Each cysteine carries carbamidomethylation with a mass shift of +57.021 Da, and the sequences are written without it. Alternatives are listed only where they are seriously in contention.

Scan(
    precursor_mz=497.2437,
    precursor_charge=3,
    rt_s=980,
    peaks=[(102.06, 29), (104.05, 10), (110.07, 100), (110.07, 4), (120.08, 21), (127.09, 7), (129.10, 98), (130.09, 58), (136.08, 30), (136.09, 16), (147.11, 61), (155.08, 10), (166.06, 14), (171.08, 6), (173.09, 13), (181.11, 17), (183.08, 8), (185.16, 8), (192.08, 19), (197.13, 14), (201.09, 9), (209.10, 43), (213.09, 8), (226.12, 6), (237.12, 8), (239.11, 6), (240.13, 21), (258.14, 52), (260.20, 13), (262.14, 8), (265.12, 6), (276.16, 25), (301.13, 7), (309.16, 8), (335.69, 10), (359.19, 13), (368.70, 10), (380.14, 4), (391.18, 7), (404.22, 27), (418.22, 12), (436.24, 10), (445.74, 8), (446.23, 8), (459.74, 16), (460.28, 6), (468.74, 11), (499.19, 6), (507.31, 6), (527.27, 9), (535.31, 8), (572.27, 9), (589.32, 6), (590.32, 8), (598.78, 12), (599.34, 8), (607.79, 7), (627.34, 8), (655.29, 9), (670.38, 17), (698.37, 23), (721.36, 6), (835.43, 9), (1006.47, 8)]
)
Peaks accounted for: 147.11 y1 +K, 276.16 y2 +E, 391.18 y3 +D, 655.29 y5 +TY, 209.10 b2 +AH, 436.24 b4 +AR, 535.31 b5 +V, 698.37 b6 +Y, 835.43 b7 +H, 418.22 b7²⁺, 468.74 b8²⁺ +T, 607.79 b10²⁺ +YD, 129.10 y1-H2O, 130.09 y1-NH3, 258.14 y2-H2O, 459.74 b8-H2O²⁺, 598.78 b10-H2O²⁺, 181.11 a2, 507.31 a5, 670.38 a6, 237.12 internal-TY-CO, 239.11 internal-HT, 265.12 internal-TY, 301.13 internal-YH, 380.14 internal-TYD, 102.06 Imm-E, 110.07 Imm-H, 136.08 Imm-Y
Sequence: AHARVYHTYDEK (0.99)
Mods: none | Chemical formula: C66H96N20O20 | Calculated mass: 1488.7110 Da | Mass error: -1.1 ppm | Share of listed intensity explained: 65% | Cleavages seen: 9 of 11 | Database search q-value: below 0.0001 | Neutral mass: 1488.709 Da | Order taken from the database: A1-H2, A3-R4

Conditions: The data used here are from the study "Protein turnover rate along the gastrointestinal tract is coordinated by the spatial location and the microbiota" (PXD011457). Sample from Mus musculus. The sample: fraction: SAX fraction pH 3. Digestion protease: trypsin. Fragment ions were generated by HCD.